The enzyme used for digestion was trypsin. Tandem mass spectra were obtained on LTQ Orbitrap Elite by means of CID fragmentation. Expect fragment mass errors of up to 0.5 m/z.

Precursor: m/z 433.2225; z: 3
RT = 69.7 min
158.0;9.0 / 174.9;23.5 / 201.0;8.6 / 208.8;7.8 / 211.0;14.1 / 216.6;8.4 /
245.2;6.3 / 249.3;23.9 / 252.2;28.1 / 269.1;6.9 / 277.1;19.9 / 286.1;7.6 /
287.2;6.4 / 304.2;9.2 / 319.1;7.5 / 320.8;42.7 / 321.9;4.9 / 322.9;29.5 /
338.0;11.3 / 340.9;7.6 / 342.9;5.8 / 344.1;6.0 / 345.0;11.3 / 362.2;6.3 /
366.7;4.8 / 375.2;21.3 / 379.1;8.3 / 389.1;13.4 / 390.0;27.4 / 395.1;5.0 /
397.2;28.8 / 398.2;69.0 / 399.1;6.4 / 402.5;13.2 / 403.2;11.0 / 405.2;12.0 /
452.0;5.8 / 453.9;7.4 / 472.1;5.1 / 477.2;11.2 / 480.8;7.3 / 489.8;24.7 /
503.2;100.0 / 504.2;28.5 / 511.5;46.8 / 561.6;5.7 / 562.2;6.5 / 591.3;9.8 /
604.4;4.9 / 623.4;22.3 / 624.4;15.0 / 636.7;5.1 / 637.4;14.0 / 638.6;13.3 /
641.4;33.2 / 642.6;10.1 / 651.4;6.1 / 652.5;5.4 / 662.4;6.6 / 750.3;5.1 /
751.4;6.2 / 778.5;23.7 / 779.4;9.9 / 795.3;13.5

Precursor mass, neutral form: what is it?
In daltons, 1296.646, from (m/z − 1.00728) × 3.

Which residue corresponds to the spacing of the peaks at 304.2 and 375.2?
The gap comes to 71.0. The residue that fits is alanine (A), residue mass 71.0.

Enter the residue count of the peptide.
It contains 11 residues.

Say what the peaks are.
{"y4++": 216.6, "a2": 249.3, "y5++": 252.2, "b2": 277.1, "y2-H2O": 286.1, "y2": 304.2, "y6++": 338.0, "y3": 375.2, "y10+++": 379.1, "b6++": 398.2, "b4": 477.2, "y5": 503.2, "y5 isotope": 504.2, "y9++": 511.5, "b10++": 562.2, "b6": 795.3}

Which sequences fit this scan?
YLAEFK[+43.0058]AGAER [90%]

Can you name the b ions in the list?
b2, b4, b6 and b10.

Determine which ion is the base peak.
The peak at m/z 503.2 comes from y5, that is, the last 5 residues (AGAER), charge 1+.